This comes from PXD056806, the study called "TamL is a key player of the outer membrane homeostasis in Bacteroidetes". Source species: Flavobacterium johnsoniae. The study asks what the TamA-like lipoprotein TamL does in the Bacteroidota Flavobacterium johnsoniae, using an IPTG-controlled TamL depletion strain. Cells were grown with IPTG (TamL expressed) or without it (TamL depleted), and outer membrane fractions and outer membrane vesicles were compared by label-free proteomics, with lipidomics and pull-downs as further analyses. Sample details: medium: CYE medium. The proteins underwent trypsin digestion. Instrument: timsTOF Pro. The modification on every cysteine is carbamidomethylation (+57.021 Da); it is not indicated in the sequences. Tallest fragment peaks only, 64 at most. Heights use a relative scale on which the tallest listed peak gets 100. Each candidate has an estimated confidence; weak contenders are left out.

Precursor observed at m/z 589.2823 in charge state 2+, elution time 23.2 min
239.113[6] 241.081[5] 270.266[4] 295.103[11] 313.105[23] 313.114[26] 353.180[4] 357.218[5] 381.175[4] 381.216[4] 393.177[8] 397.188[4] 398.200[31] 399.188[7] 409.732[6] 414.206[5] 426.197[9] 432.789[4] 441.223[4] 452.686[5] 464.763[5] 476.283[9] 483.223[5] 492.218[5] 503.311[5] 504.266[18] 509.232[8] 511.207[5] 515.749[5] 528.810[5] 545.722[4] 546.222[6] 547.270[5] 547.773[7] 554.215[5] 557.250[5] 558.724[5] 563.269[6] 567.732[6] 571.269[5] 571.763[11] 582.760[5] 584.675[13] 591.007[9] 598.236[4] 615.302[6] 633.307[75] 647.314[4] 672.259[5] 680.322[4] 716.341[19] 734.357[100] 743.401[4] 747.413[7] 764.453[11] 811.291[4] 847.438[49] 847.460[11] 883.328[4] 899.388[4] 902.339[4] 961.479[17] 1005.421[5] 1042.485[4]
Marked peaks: 504.266 is y4, 633.307 is y5, 734.357 is y6, 847.438 is y7, 961.479 is y8, 615.302 is y5-H2O, 716.341 is y6-H2O, 515.749 is y9-H2O++, 313.114 is b3-H2O, 426.197 is b4-H2O
Rank 1: ESNLTEEDLK [almost certain, 99%]
PTMs: none
Intensity explained: 48%
Bonds covered: 5 of 9
From protein: DUF1761 domain-containing protein (SAMN05444388_10132, A0A1M5FNX7)
Taxon: Flavobacterium johnsoniae
Precursor neutral mass: 1176.550 Da
Residues whose order the peaks leave open: E1-S2, E7-K10